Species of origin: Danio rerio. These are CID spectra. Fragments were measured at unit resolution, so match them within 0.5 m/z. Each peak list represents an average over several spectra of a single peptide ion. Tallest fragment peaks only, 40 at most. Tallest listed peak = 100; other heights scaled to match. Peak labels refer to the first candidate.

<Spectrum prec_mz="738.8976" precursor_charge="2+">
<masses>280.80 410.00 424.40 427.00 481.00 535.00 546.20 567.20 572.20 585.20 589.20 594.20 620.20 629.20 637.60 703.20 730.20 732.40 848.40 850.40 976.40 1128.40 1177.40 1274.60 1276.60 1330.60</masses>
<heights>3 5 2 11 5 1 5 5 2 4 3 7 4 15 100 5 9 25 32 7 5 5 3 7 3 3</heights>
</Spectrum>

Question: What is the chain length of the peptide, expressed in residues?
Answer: The peptide has 14 residues.

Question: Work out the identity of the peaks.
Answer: [(567.20, "y5+"), (848.40, "y8+ +PLA"), (976.40, "y9+ +K"), (546.20, "y10++ +N"), (589.20, "y11++ +S"), (1274.60, "y12+ +P"), (637.60, "y12++"), (703.20, "y13++ +M"), (629.20, "b6+"), (1330.60, "b13+"), (620.20, "y6-H2O+")]

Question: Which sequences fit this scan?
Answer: AMPSNKPLASAYVK (high)

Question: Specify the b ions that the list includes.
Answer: b6 and b13.

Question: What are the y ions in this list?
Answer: y5, y8, y9, y10, y11, y12 and y13.

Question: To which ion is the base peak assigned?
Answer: m/z 637.60 is assigned as y12++, that is, the last 12 residues (PSNKPLASAYVK), charge 2+.